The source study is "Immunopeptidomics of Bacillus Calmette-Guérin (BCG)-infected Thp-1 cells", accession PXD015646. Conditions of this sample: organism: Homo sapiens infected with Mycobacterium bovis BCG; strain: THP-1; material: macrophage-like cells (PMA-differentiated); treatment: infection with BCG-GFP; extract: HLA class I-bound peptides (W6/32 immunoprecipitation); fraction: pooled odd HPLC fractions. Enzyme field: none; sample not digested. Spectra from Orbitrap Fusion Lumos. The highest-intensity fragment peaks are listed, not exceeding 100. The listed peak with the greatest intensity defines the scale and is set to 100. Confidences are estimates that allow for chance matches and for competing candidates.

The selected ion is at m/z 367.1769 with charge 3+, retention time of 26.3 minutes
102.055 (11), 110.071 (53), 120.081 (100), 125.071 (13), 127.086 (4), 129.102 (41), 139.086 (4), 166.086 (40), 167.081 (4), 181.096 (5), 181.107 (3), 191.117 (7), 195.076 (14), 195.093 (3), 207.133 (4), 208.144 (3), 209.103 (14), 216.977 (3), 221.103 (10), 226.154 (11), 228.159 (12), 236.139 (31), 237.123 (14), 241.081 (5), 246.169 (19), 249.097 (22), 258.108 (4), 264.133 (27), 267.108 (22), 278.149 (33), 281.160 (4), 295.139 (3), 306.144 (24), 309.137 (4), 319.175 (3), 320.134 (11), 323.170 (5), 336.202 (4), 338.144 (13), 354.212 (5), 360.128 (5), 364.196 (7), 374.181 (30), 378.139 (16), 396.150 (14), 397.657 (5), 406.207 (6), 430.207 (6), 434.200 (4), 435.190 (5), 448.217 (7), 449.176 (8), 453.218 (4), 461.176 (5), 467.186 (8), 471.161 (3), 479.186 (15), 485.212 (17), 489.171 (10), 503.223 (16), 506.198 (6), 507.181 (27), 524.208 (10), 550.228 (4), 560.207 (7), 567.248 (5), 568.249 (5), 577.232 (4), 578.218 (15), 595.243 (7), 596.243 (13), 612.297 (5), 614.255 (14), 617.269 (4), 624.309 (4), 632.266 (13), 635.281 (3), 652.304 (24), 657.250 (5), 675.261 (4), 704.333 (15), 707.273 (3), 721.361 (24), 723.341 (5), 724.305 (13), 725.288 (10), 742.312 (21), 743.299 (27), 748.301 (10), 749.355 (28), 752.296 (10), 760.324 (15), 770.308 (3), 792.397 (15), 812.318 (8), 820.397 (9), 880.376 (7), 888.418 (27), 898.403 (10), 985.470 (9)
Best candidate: NPKQEEHAF
Chance of being right: 0.99
Close rivals: none
Mods: none
Elemental formula: C48H70N14O16
Calculated mass: 1098.5094 Da
Mass error: -0.5 ppm
Explained intensity: 43%
Backbone bonds with an ion: 8 of 8
From protein: Protrudin (ZFYVE27, Q5T4F4)
Peak annotations: 120.081: imm. F, 110.071: imm. H, 166.086: y1, 374.181: y3, 749.355: internal PKQEEH, 888.418: y7, 743.299: y6-NH3, 742.312: y6-H2O, 485.212: y4-H2O, 378.139: internal EEH-H2O, 503.223: y4, 760.324: y6, 237.123: y2, 195.076: b2-NH3, 614.255: y5-H2O, 396.150: internal EEH, 338.144: internal EHA, 632.266: y5, 320.134: internal EHA-H2O, 102.055: imm. E, 524.208: internal QEEH, 985.470: y8, 467.186: internal EEHA, 354.212: internal PKQ, 323.170: b3-NH3, 612.297: internal PKQEE